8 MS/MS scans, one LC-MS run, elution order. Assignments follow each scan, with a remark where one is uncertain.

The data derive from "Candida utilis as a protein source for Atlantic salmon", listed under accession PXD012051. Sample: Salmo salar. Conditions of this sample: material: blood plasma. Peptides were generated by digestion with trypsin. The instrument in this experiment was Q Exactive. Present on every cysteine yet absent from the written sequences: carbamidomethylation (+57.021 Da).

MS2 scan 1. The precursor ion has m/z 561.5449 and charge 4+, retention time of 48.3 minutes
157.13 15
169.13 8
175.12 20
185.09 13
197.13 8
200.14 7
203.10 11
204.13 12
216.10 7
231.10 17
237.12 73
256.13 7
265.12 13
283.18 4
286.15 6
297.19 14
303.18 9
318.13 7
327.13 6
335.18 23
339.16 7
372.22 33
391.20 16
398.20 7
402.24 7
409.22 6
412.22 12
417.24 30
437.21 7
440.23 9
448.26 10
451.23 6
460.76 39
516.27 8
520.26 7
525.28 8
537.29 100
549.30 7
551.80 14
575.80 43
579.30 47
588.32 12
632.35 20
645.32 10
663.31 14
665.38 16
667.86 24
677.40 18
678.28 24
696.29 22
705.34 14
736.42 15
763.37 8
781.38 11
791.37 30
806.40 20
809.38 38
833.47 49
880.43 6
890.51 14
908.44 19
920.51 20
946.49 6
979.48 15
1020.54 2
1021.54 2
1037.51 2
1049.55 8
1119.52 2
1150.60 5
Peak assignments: y1 = 175.12 | internal-SP = 185.09 | internal-AK = 200.14 | internal-TE-CO = 203.10 | internal-TE = 231.10 | internal-SPA = 256.13 | y2-NH3 = 286.15 | internal-PAK = 297.19 | y2 = 303.18 | internal-TES = 318.13 | a4 = 409.22 | y7++ = 417.24 | b4 = 437.21 | y3 = 440.23 | y8++ = 460.76 | y9-H2O++ = 516.27 | y4-NH3 = 520.26 | y9++ = 525.28 | y4 = 537.29 | y10++ = 575.80 | y11++ = 632.35 | y5 = 665.38 | y12++ = 667.86 | b7-H2O = 678.28 | b7 = 696.29 | b14++ = 705.34 | y6 = 736.42 | a8 = 781.38 | b8-H2O = 791.37 | b8 = 809.38 | y7 = 833.47 | b9 = 908.44 | y8 = 920.51 | b10 = 979.48 | y9 = 1049.55 | y10 = 1150.60
First choice: LDAHGDSLVALTESPAKPHQR via the M+1 peak 0.99
PTMs: none
Chemical formula: C96H156N30O32
Matched intensity: 61%
Bond coverage: 15 of 20
Source protein: GDH/6PGL endoplasmic bifunctional protein (LOC106582765, A0A1S3P282)
Neutral mass: 2242.150 Da (M+1 peak)

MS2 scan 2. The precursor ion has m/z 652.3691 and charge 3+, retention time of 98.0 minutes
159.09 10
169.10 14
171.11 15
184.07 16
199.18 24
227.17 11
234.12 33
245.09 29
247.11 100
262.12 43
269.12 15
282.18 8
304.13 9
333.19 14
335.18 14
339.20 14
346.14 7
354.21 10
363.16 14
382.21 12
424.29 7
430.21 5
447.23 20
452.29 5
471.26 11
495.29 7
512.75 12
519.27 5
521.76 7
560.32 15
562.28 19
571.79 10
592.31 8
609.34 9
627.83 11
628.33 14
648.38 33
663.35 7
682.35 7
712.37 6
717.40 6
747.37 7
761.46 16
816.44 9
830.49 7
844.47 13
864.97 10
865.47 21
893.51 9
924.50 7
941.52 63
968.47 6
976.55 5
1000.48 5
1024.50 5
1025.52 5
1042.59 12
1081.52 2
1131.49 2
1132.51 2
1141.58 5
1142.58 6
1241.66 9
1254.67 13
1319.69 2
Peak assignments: a2 = 199.18 | b2 = 227.17 | y3 = 335.18 | y6 = 648.38 | y7 = 761.46 | y15++ = 816.44 | y16++ = 864.97 | y16++ isotope = 865.47 | y9 = 976.55 | y12 = 1319.69
First choice: LLPPSKDDLSQISLLGMK 0.85
PTMs: none
Chemical formula: C87H151N21O27S
Matched intensity: 16%
Bond coverage: 7 of 17
Source protein: Clusterin (CLUS, C0H9Y2)
Neutral mass: 1954.085 Da

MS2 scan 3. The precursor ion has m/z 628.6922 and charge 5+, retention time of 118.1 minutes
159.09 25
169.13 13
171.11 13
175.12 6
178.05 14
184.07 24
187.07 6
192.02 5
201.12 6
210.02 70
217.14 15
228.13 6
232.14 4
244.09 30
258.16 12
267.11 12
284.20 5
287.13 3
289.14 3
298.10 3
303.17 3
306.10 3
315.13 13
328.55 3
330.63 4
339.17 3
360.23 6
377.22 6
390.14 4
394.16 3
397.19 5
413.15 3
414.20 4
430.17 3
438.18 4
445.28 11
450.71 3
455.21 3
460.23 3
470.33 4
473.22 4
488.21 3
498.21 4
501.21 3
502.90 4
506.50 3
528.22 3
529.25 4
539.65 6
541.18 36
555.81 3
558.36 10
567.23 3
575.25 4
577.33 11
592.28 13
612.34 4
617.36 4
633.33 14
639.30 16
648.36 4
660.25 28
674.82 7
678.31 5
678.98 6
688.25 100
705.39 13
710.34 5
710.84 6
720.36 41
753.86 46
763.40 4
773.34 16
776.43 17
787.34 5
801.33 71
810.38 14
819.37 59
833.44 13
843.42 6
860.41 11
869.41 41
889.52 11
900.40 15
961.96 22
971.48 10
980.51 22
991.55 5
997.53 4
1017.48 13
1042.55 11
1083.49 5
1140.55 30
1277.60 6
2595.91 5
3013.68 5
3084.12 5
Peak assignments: immonium W = 159.09 | internal-VA = 171.11 | internal-AD = 187.07 | internal-LS = 201.12 | internal-DQ = 244.09 | b2 = 267.11 | internal-LVA = 284.20 | internal-HC = 298.10 | internal-ADQ = 315.13 | y3 = 360.23 | internal-VADQ = 414.20 | internal-DQW = 430.17 | b8++ = 450.71 | internal-ADQW = 501.21 | y14+++ = 502.90 | b5 = 541.18 | y6 = 633.33 | y11++ = 639.30 | a6 = 660.25 | y12++ = 674.82 | b6 = 688.25 | y13++ = 710.34 | y13++ isotope = 710.84 | y7 = 720.36 | y14++ = 753.86 | a7 = 773.34 | b7 = 801.33 | y15-H2O++ = 810.38 | y15++ = 819.37 | y8 = 833.44 | y16-NH3++ = 860.41 | b8 = 900.40 | y17++ = 961.96 | y9 = 980.51 | y18-NH3++ = 1017.48 | y19++ = 1083.49 | y10 = 1140.55 | y11 = 1277.60
First choice: HECGGFLVADQWVMSAAHCFLSGSEGRK via the M+3 peak 0.99
PTMs: only the fixed ones
Chemical formula: C135H202N40O41S3
Matched intensity: 61%
Bond coverage: 18 of 27
Source protein: trypsin (LOC101448046, M4V2E4)
Neutral mass: 3138.425 Da (M+3 peak)

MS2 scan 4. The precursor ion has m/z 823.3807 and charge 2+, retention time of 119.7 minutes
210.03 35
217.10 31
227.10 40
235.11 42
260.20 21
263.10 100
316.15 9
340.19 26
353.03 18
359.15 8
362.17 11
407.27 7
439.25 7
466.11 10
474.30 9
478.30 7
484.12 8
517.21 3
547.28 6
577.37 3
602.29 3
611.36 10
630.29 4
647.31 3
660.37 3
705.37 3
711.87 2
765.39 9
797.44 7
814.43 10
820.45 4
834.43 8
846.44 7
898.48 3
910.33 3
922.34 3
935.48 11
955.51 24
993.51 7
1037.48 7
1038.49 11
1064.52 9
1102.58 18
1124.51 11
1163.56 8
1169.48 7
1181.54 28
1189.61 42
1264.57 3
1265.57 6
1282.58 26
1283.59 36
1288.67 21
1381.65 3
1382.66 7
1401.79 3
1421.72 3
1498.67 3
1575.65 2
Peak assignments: nothing assigned
First choice: unidentified
Neutral mass: 1644.747 Da

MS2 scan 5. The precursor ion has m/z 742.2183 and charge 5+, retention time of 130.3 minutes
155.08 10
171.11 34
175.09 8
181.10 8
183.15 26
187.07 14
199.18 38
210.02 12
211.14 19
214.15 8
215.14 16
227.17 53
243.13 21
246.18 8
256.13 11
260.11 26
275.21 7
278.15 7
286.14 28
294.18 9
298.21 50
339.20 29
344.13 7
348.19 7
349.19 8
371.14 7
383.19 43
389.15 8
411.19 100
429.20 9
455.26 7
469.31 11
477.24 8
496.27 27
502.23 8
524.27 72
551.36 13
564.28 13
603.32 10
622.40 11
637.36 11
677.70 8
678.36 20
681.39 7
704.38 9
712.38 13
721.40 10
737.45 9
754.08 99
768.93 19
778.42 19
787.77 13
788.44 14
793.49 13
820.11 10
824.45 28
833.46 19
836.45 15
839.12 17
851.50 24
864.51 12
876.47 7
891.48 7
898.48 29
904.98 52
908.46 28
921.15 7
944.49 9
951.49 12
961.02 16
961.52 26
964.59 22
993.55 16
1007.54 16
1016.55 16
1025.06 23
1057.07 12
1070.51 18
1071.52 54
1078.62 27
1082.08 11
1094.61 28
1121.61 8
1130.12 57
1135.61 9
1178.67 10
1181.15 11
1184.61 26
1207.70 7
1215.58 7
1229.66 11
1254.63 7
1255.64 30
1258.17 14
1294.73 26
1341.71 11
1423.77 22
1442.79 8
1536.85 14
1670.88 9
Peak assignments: b2 = 171.11 | y2 = 246.18 | internal-GPT = 256.13 | b3 = 286.14 | internal-PIQ = 339.20 | internal-FLS = 348.19 | b4 = 383.19 | internal-INLN = 455.26 | y4-H2O = 469.31 | b5 = 496.27 | y15+++ = 603.32 | y18+++ = 721.40 | b7 = 737.45 | b8 = 851.50 | y16++ = 961.02 | y16++ isotope = 961.52 | b9 = 964.59 | y17-NH3++ = 1016.55 | y17++ = 1025.06 | b10 = 1078.62 | y19-NH3++ = 1121.61 | y19++ = 1130.12 | y10 = 1178.67 | y12 = 1442.79 | y14 = 1670.88
First choice: IGDPIKINLNLGPTPIQIHDLTYMFLSRGQLVK via the M+2 peak 0.95
PTMs: none
Chemical formula: C170H278N44O46S
Matched intensity: 25%
Bond coverage: 17 of 32
Neutral mass: 3706.055 Da (M+2 peak)

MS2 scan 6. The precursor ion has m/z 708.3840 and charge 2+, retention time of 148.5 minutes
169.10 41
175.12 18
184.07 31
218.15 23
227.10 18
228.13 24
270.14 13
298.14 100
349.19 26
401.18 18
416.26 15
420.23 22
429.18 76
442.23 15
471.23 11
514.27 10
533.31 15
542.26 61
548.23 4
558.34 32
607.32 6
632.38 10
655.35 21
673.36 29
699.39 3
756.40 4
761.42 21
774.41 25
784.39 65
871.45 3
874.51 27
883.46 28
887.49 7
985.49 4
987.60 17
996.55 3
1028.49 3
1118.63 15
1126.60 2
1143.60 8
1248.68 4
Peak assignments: nothing assigned
First choice: not identified
Neutral mass: 1414.753 Da

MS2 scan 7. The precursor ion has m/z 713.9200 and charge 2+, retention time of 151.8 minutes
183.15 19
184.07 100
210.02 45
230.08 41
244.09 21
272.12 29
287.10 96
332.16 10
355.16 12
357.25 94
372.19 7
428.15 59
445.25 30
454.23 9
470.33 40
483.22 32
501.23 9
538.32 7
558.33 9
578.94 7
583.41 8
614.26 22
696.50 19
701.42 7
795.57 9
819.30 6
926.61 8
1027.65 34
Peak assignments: b2 = 230.08 | b3 = 287.10 | internal-TMV = 332.16 | y3 = 357.25 | internal-ITMV = 445.25 | y4 = 470.33 | b5-H2O = 483.22 | b5 = 501.23 | y5 = 583.41 | b6-H2O = 614.26 | y6 = 696.50 | y7 = 795.57 | y8 = 926.61 | y9 = 1027.65
First choice: (carb)-GEGITMVLILPLK 0.85
PTMs: carbamylation on the N-terminus
Chemical formula: C65H115N15O18S
Matched intensity: 57%
Bond coverage: 9 of 12
Source protein: Antithrombin-III (LOC106613587, A0A1S3T4H3)
Neutral mass: 1425.825 Da

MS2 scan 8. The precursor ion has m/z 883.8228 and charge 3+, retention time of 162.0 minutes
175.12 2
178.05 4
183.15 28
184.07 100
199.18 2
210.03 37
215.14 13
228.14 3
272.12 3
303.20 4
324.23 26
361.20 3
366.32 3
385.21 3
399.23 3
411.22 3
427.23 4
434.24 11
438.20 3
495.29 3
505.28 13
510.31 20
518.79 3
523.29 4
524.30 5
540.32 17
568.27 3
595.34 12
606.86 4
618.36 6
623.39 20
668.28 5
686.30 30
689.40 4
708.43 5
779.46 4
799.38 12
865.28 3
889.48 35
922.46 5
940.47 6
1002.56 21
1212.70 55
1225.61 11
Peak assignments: internal-AEA = 272.12 | y3 = 303.20 | internal-PLI = 324.23 | internal-GDLV = 385.21 | b4 = 427.23 | y4 = 434.24 | y5 = 505.28 | b5-NH3 = 523.29 | internal-PLIAE = 524.30 | b5 = 540.32 | internal-PLIAEA = 595.34 | y12++ = 606.86 | y6 = 618.36 | y7 = 689.40 | y9 = 889.48 | b9-H2O = 922.46 | b9 = 940.47 | y10 = 1002.56 | y12 = 1212.70 | b12 = 1225.61
First choice: LAQNLPDSTLGDLVPLIAEALAMGVK 0.90
PTMs: none
Chemical formula: C118H201N29O37S
Matched intensity: 44%
Bond coverage: 12 of 25
Neutral mass: 2648.447 Da